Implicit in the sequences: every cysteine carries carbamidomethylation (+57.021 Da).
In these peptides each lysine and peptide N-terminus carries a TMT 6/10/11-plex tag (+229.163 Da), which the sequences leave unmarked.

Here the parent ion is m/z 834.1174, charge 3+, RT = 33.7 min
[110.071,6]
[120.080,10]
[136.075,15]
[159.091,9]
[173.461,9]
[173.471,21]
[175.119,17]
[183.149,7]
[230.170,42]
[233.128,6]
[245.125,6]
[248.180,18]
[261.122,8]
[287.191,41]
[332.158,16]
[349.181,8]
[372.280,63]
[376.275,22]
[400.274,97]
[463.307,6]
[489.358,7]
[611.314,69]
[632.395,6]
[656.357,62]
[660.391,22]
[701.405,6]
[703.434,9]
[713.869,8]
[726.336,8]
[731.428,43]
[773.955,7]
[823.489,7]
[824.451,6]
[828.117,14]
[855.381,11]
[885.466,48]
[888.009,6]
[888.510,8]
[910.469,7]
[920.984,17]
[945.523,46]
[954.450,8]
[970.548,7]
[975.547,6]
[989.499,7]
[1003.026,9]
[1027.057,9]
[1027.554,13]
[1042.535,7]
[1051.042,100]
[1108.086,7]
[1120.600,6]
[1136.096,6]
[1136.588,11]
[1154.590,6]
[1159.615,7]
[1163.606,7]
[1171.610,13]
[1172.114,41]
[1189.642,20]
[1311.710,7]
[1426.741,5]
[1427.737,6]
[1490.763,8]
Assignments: y1 = 175.119; y3 = 349.181; y5 = 611.314; y6 = 726.336; y7 = 855.381; y8 = 954.450; y9 = 1311.710; y9++ = 656.357; y10 = 1426.741; y10++ = 713.869; y13++ = 885.466; y14++ = 920.984; y16++ = 1051.042; b1 = 287.191; b2 = 400.274; b4 = 660.391; b5 = 731.428; b7 = 975.547; b9 = 1189.642; b10++ = 773.955; b11++ = 823.489; b12++ = 888.009; b13++ = 945.523; b14++ = 1027.057; y2-NH3 = 245.125; y3-NH3 = 332.158; y16-NH3++ = 1042.535; a2 = 372.280; a4 = 632.395; a5 = 703.434; precursor-H2O+++ = 828.117; internal PY-CO = 233.128; internal PY = 261.122; internal DKVE = 701.405; immonium F = 120.080; immonium Y = 136.075; cleaved tag = 230.170; b12++ M+1 = 888.510; b14++ M+1 = 1027.554; y10 M+1 = 1427.737
Sequences that fit:
#1 GIPYAPFVDKVEDYVSSR: 99%
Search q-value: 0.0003 | Protein: Prefoldin subunit 3 (CTHT_0016360, G0S287) | Position in protein: 20-37 | Neutral mass: 2499.330 Da | Order taken from the database: P3-Y4, P6-F7

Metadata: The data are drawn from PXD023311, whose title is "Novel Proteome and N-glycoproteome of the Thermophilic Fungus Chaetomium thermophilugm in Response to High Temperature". The origin of the sample is Thermochaetoides thermophila. Digestion was done with trypsin. Fragment spectra were generated by HCD and measured on Q Exactive Plus.